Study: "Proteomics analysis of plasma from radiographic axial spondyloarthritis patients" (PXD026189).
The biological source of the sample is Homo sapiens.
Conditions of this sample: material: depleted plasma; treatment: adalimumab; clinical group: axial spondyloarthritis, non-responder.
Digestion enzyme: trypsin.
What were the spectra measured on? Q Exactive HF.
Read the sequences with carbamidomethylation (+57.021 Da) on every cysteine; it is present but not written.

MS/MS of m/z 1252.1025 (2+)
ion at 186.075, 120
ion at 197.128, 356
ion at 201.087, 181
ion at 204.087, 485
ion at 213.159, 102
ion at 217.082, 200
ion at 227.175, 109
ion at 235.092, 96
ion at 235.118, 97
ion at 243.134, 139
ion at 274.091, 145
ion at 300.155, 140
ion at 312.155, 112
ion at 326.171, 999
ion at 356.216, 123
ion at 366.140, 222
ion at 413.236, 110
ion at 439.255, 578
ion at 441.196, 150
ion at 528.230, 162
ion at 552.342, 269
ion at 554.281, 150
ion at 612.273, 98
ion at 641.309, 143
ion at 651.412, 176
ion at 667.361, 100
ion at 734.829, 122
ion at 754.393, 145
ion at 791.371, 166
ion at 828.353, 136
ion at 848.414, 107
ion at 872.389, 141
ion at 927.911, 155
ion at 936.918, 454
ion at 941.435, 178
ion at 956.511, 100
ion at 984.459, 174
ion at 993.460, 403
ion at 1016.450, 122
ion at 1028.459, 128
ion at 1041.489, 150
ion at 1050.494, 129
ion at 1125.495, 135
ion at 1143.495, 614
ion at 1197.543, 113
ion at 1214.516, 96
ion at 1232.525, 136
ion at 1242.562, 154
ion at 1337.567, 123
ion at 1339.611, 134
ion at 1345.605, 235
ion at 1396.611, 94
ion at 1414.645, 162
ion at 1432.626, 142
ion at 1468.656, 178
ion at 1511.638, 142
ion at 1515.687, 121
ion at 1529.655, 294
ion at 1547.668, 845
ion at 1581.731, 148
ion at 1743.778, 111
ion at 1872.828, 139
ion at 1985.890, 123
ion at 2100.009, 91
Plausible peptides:
- SW(diox)VPHTFESELSDPVELLVAES | very low, 35%
Matched peaks:
ion at 186.075, 120 unassigned
ion at 197.128, 356 unassigned
ion at 201.087, 181 unassigned
ion at 204.087, 485 unassigned
ion at 213.159, 102 unassigned
ion at 217.082, 200 y2-H2O
ion at 227.175, 109 unassigned
ion at 235.092, 96 y2
ion at 235.118, 97 unassigned
ion at 243.134, 139 unassigned
ion at 274.091, 145 unassigned
ion at 300.155, 140 internal VAE
ion at 312.155, 112 internal DPV
ion at 326.171, 999 internal PVE
ion at 356.216, 123 internal ELL
ion at 366.140, 222 unassigned
ion at 413.236, 110 internal LVAE
ion at 439.255, 578 internal PVEL
ion at 441.196, 150 internal DPVE
ion at 528.230, 162 unassigned
ion at 552.342, 269 internal PVELL
ion at 554.281, 150 unassigned
ion at 612.273, 98 internal PHTFE
ion at 641.309, 143 unassigned
ion at 651.412, 176 internal PVELLV
ion at 667.361, 100 unassigned
ion at 734.829, 122 unassigned
ion at 754.393, 145 unassigned
ion at 791.371, 166 unassigned
ion at 828.353, 136 unassigned
ion at 848.414, 107 unassigned
ion at 872.389, 141 b15++
ion at 927.911, 155 b16-H2O++
ion at 936.918, 454 b16++
ion at 941.435, 178 unassigned
ion at 956.511, 100 unassigned
ion at 984.459, 174 b17-H2O++
ion at 993.460, 403 b17++
ion at 1016.450, 122 b8
ion at 1028.459, 128 unassigned
ion at 1041.489, 150 unassigned
ion at 1050.494, 129 unassigned
ion at 1125.495, 135 unassigned
ion at 1143.495, 614 unassigned
ion at 1197.543, 113 unassigned
ion at 1214.516, 96 b10-H2O
ion at 1232.525, 136 b10
ion at 1242.562, 154 unassigned
ion at 1337.567, 123 unassigned
ion at 1339.611, 134 unassigned
ion at 1345.605, 235 b11
ion at 1396.611, 94 unassigned
ion at 1414.645, 162 b12-H2O
ion at 1432.626, 142 b12
ion at 1468.656, 178 unassigned
ion at 1511.638, 142 unassigned
ion at 1515.687, 121 unassigned
ion at 1529.655, 294 b13-H2O
ion at 1547.668, 845 b13
ion at 1581.731, 148 unassigned
ion at 1743.778, 111 b15
ion at 1872.828, 139 b16
ion at 1985.890, 123 b17
ion at 2100.009, 91 unassigned